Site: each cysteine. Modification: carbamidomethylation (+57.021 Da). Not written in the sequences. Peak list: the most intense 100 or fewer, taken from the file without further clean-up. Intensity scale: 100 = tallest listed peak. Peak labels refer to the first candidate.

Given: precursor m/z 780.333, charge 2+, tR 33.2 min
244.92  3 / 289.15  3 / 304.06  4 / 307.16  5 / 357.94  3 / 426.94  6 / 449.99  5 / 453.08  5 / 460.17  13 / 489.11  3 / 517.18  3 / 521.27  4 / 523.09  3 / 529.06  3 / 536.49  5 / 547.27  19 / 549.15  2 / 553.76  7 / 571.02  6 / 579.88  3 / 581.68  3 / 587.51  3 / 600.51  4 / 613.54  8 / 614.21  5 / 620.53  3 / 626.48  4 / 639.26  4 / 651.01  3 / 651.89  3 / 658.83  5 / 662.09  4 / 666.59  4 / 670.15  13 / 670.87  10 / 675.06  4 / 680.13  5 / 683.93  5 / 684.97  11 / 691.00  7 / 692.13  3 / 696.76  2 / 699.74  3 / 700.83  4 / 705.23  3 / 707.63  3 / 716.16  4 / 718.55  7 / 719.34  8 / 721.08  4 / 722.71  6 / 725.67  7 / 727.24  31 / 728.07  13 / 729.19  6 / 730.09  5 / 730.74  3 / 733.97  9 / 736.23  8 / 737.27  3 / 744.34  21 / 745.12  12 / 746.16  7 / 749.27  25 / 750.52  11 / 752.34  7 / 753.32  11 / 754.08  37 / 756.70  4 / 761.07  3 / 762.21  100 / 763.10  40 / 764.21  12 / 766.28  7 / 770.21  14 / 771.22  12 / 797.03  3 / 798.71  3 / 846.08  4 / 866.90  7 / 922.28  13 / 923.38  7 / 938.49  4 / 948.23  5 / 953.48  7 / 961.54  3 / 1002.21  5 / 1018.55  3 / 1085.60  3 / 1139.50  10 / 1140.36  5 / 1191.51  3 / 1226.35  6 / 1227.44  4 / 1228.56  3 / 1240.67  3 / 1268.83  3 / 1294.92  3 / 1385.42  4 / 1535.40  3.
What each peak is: 304.06: y2+ | 547.27: y5+ | 762.21: y7+ | 922.28: y8+ | 1139.50: y10+ | 1226.35: y11+ | 613.54: y11++ | 670.15: y12++ | 1385.42: b13+ | 744.34: y7-H2O+ | 770.21: a7+ | 460.17: y4+ or b5-H2O+ | 763.10: y7+ isotope | 923.38: y8+ isotope | 1227.44: y11+ isotope
Peptide call: YGLSGCCSQSGVER
Assignment confidence: near certain, 99%
Calculated monoisotopic mass: 1558.6504 Da; Share of listed intensity explained: 35%; Bonds covered: 8 of 13; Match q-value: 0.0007; Precursor neutral mass: 1558.651 Da

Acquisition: Proteins were cut into peptides with trypsin. Spectra were acquired by CID fragmentation. MS2 resolution: low (0.5 m/z tolerance).